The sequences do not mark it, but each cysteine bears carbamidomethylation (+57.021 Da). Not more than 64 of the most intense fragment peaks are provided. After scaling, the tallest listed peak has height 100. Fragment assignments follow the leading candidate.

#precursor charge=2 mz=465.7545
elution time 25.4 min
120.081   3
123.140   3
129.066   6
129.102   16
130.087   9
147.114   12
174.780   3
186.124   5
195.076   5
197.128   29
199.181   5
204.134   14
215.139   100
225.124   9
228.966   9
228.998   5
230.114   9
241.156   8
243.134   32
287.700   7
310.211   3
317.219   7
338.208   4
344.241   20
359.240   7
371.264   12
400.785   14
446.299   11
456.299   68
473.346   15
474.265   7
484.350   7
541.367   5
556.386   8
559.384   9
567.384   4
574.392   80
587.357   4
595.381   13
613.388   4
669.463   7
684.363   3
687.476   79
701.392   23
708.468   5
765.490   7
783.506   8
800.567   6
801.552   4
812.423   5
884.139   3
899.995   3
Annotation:
  359.240 y3
  474.265 y4
  587.357 y5
  701.392 y6
  230.114 b2
  684.363 y6-NH3
  812.423 y7-NH3
Assignment: TQNIDALR
Probability correct: 0.90
Error: +1.5 ppm | Share of listed intensity explained: 8% | Cleavages seen: 4 of 7 | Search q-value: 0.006 | Observed mass: 929.494 Da

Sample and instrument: Conditions of this sample: organism: Metallosphaera javensis; material: whole cells; treatment: none (host monoculture). Proteins were cut into peptides with trypsin. Acquisition: HCD on Orbitrap Exploris 480.